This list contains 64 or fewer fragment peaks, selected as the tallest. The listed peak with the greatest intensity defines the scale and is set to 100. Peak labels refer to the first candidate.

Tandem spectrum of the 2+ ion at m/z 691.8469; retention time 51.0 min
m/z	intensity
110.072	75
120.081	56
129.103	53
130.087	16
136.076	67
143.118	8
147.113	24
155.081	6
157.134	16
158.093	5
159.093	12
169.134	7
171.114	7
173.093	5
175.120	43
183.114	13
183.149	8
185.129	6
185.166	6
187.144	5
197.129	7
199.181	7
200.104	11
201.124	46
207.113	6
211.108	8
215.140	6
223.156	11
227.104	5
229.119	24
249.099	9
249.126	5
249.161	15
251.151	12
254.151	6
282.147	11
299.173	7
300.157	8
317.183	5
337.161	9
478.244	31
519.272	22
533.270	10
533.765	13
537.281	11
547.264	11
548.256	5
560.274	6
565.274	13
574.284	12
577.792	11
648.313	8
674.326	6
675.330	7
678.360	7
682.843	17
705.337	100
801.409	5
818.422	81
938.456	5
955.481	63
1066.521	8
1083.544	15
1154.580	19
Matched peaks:
ion	m/z
y1 +R	175.12
y4 +NMV	519.27
y5 +E	648.31
y6 +G	705.34
y7 +L	818.42
y8 +H	955.48
y8++	478.24
y9 +Q	1083.54
y10 +A	1154.58
y10++	577.79
b2 +EV	229.12
b3 +A	300.16
b5 +QH	565.27
b6 +L	678.36
y1-NH3	158.09
y8-NH3	938.46
y9-NH3	1066.52
y9-H2O++	533.27
y9-NH3++	533.77
b2-H2O	211.11
b3-H2O	282.15
b5-H2O	547.26
a2	201.12
a5	537.28
parent-H2O++	682.84
int VA-CO	143.12
int VA	171.11
int AQ	200.10
int HL-CO	223.16
int HL	251.15
int VAQ	299.17
int AQH	337.16
imm H	110.07
Peptide call: EVAQHLGENMVR
Confidence: very high
Could also be: none close
Modified residues: none; Error: +1.5 ppm; Bond coverage: 8 of 11; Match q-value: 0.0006; Neutral mass: 1381.679 Da; Specificity: one end was not made by the enzyme

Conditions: Peptides were produced with trypsin as the protease. Peptide fragmentation: HCD.